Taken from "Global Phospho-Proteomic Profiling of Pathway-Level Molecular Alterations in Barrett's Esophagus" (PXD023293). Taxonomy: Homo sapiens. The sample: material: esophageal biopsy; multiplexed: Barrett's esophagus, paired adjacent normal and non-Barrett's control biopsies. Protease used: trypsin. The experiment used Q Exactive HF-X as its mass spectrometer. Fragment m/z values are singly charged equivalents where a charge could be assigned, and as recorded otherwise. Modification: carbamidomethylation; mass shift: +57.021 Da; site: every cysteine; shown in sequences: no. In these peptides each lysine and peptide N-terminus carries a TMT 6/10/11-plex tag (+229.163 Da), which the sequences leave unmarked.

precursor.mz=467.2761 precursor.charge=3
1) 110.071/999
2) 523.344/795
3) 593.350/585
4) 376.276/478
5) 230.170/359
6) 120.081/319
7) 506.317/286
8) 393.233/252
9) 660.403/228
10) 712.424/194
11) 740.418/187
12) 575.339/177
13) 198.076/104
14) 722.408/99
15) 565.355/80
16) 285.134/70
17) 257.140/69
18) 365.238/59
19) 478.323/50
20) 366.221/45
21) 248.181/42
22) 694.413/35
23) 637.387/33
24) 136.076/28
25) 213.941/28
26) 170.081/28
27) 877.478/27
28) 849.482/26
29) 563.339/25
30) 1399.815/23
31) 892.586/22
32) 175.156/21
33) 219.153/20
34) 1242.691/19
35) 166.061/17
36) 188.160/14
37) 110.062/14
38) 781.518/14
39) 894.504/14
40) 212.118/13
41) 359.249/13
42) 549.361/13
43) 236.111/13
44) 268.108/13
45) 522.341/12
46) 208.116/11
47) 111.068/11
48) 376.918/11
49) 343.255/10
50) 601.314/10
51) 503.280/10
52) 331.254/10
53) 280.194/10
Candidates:
  YLSFHFK (confidence 99%)
Error: -0.1 ppm
Matched intensity: 90%
Backbone bonds with an ion: 6 of 6
Taxon: Homo sapiens
Measured neutral mass: 1398.806 Da
What each peak is:
1) 110.071/999 [immonium H]
2) 523.344/795 [y2]
3) 593.350/585 [b3]
4) 376.276/478 [y1]
5) 230.170/359 [whole tag]
6) 120.081/319 [immonium F]
7) 506.317/286 [b2]
8) 393.233/252 [b1]
9) 660.403/228 [y3]
10) 712.424/194 [a4]
11) 740.418/187 [b4]
12) 575.339/177 [b3-H2O]
13) 198.076/104 [none]
14) 722.408/99 [b4-H2O]
15) 565.355/80 [a3]
16) 285.134/70 [int. FH]
17) 257.140/69 [int. FH-CO]
18) 365.238/59 [a1]
19) 478.323/50 [a2]
20) 366.221/45 [none]
21) 248.181/42 [none]
22) 694.413/35 [none]
23) 637.387/33 [none]
24) 136.076/28 [immonium Y]
25) 213.941/28 [none]
26) 170.081/28 [none]
27) 877.478/27 [b5]
28) 849.482/26 [a5]
29) 563.339/25 [none]
30) 1399.815/23 [parent]
31) 892.586/22 [none]
32) 175.156/21 [none]
33) 219.153/20 [none]
34) 1242.691/19 [none]
35) 166.061/17 [none]
36) 188.160/14 [none]
37) 110.062/14 [none]
38) 781.518/14 [none]
39) 894.504/14 [y5]
40) 212.118/13 [none]
41) 359.249/13 [y1-NH3]
42) 549.361/13 [none]
43) 236.111/13 [none]
44) 268.108/13 [none]
45) 522.341/12 [none]
46) 208.116/11 [none]
47) 111.068/11 [none]
48) 376.918/11 [none]
49) 343.255/10 [none]
50) 601.314/10 [none]
51) 503.280/10 [none]
52) 331.254/10 [none]
53) 280.194/10 [none]